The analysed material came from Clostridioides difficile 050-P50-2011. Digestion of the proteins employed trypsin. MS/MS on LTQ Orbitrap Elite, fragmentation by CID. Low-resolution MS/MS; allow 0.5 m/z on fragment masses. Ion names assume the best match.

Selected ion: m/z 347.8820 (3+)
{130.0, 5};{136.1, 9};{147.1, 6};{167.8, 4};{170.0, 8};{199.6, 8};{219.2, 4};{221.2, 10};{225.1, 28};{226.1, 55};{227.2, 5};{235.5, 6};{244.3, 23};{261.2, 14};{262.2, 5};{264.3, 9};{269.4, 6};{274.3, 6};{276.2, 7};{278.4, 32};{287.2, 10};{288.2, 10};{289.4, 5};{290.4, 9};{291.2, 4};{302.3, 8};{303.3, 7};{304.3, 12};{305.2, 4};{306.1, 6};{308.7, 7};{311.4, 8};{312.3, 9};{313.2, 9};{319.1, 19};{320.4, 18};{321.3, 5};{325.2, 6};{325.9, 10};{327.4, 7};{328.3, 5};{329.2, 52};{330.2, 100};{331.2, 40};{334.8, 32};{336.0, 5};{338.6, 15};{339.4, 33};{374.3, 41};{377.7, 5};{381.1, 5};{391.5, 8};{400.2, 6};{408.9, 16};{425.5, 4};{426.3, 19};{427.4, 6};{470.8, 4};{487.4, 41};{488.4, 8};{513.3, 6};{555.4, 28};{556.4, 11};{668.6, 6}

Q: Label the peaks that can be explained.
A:
- 226.1: b(2)
- 374.3: y(3)
- 487.4: y(4)
- 334.8: b(6)^2
- 278.4: b(5)^2
- 555.4: b(5)
- 244.3: y(4)^2
- 426.3: b(4)
- 408.9: y(7)^2
- 261.2: y(2)
- 556.4: b(5) 13C
- 325.9: b(6)-H2O^2
- 313.2: b(3)
- 488.4: y(4) 13C
- 391.5: b(7)^2
- 308.7: y(5)^2
- 427.4: b(4) 13C
- 668.6: b(6)
- 147.1: y(1)

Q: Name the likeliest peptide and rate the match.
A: KPSIELLNK (prob. 0.98)

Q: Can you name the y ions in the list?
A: y1, y2, y3, y4, y5 and y7.

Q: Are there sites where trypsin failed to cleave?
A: The peptide contains none.